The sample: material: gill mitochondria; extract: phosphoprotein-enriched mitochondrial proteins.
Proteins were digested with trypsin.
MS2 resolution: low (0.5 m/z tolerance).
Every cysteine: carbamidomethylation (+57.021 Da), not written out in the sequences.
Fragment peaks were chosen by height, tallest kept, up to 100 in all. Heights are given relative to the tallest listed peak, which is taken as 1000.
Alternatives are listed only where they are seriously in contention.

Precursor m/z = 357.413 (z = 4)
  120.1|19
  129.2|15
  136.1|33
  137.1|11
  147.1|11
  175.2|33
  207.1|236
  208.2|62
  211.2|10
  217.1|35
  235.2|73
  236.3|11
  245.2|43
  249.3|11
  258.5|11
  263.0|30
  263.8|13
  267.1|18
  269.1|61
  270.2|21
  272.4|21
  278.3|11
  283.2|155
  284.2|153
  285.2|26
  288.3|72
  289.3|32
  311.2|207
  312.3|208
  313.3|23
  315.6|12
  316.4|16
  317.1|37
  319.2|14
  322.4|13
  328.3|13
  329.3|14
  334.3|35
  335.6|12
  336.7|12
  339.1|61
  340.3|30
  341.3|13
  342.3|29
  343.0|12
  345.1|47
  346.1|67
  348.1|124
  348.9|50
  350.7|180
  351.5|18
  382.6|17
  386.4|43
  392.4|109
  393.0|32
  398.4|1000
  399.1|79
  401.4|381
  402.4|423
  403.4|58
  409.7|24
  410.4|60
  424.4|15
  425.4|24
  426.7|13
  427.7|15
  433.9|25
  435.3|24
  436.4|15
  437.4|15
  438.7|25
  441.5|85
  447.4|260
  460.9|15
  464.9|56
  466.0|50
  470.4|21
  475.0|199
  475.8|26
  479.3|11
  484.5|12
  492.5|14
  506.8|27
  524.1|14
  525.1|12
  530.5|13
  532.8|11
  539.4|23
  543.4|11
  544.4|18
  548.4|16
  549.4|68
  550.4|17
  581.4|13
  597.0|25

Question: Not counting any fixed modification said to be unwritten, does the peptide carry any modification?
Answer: The answer is no.

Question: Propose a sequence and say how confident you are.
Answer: SFDEFEKEMHK
Probability: 99%

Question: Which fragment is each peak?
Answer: 398.4 is y9 3+; 401.4 is y6 2+; 447.4 is y10 3+; 207.1 is a2; 475.0 is y7 2+; 392.4 is y6-H2O 2+ or y9-H2O 3+; 235.2 is b2